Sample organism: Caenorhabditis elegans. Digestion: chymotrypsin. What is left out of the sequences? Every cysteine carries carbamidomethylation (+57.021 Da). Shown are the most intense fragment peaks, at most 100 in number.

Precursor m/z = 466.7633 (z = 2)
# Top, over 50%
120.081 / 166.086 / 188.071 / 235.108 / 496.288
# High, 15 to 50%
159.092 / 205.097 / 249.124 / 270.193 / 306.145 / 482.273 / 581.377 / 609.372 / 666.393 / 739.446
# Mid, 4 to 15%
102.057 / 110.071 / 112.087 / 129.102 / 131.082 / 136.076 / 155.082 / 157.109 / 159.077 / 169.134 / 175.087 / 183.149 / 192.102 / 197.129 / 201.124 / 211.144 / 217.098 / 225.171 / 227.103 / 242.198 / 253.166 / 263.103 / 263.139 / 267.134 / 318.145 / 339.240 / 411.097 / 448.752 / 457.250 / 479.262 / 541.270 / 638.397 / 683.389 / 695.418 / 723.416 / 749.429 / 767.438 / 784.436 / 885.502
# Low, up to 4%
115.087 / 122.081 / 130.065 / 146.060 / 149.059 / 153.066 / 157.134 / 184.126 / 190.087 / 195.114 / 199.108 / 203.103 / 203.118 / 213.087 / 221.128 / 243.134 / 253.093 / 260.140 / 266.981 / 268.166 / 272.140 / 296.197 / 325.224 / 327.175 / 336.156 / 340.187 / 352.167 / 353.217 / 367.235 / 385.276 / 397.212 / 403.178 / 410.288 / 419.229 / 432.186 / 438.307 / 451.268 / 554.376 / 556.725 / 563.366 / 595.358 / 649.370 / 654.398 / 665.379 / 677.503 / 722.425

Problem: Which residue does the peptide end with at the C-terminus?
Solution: F, phenylalanine.

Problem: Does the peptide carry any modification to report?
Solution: No, none.

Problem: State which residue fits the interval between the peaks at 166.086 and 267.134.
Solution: A gap of 101.048 fits threonine (T), residue mass 101.048.

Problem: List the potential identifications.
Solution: RIPEIGTF
Certainty: confident

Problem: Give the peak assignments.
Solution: immonium R-NH3 = 112.087, immonium F = 120.081, y1 = 166.086, a2 = 242.198, y2-H2O = 249.124, b2-NH3 = 253.166, y2 = 267.134, b2 = 270.193, y3-H2O = 306.145, internal-IPE = 340.187, y4-H2O = 419.229, b4-NH3 = 479.262, b4 = 496.288, a5 = 581.377, b5 = 609.372, a6 = 638.397, b6-NH3 = 649.370, b6 = 666.393, a7 = 739.446, b7-H2O = 749.429, b7 = 767.438

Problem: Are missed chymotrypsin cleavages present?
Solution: None present.

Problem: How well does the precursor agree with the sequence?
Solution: Calculation gives m/z 466.7636, hence an error of -0.7 ppm.